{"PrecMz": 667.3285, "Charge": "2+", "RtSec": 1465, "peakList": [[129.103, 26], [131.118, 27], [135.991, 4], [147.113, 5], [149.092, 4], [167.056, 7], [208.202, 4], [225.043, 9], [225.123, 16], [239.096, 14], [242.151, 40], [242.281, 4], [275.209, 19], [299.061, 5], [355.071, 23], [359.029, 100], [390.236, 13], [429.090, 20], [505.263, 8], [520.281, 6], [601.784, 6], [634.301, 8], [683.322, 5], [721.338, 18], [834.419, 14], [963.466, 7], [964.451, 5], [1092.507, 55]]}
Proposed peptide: LQEELSEN[Deamidated]DKK (0.99)
Modifications: deamidation on N8
Calculated monoisotopic mass: 1332.6409 Da
Share of listed intensity explained: 51%
Backbone bonds with an ion: 9 of 10
From protein: Structural maintenance of chromosomes protein 2 (SMC2, O95347)
Residues whose order the peaks leave open: L1-Q2
Fragment annotation: 129.10: y(1)-H2O, 147.11: y(1), 225.12: b(2)-NH3, 242.15: b(2), 275.21: y(2), 390.24: y(3), 505.26: y(4), 601.78: y(10)-H2O++, 634.30: y(5), 683.32: b(6)-NH3, 721.34: y(6), 834.42: y(7), 963.47: y(8), 1092.51: y(9)

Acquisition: Sample origin: Homo sapiens. Digestion enzyme: trypsin. Precursors were fragmented using HCD.